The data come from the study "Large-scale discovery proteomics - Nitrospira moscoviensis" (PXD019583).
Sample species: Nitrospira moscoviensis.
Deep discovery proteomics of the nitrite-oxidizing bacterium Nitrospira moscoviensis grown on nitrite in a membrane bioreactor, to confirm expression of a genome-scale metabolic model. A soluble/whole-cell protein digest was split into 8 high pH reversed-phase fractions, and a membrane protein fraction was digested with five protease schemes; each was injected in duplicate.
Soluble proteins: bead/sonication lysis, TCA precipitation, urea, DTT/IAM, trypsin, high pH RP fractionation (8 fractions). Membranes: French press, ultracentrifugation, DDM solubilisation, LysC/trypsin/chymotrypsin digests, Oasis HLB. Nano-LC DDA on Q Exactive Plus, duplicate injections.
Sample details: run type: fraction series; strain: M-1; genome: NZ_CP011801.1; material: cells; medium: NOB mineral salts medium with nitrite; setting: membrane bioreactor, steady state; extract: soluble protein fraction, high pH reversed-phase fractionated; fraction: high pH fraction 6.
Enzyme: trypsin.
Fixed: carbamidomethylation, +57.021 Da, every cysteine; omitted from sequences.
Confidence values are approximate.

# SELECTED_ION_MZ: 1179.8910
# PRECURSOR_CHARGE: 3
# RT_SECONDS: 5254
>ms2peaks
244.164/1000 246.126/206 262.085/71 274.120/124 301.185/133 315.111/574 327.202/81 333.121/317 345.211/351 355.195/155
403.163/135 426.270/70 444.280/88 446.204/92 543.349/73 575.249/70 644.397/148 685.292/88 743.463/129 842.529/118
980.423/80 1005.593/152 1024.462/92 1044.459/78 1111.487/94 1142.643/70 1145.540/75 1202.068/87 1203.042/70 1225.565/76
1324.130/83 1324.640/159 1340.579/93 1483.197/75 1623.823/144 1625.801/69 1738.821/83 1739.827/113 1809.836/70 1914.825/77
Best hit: ATCLEGATSPFLHDDLAN[Deamidated]GTCYHYVVTVVTPK, probability 0.95
Modifications: deamidation on N18
Molecular formula: C156H237N39O51S2
Intensity explained: 81%
Protein's organism: Nitrospira moscoviensis
Stretches of unproven order: A1-C3, G6-S9, P10-F11, H13-A17, G19-Y22, P31-K32
Peak assignments: 244.164 (y2), 345.211 (y3), 444.280 (y4), 543.349 (y5), 644.397 (y6), 743.463 (y7), 842.529 (y8), 1005.593 (y9), 1142.643 (y10), 1623.823 (y14), 1738.821 (y15), 1145.540 (y20^2+), 1202.068 (y21^2+), 1324.130 (y23^2+), 333.121 (b3), 446.204 (b4), 575.249 (b5), 1914.825 (b18), 327.202 (y3-H2O), 426.270 (y4-H2O), 315.111 (b3-H2O), 685.292 (b7-H2O), 246.126 (internal CL-CO), 262.085 (internal TC), 274.120 (internal CL), 403.163 (internal CLE), 1324.640 (y23^2+ isotope), 1739.827 (y15 isotope)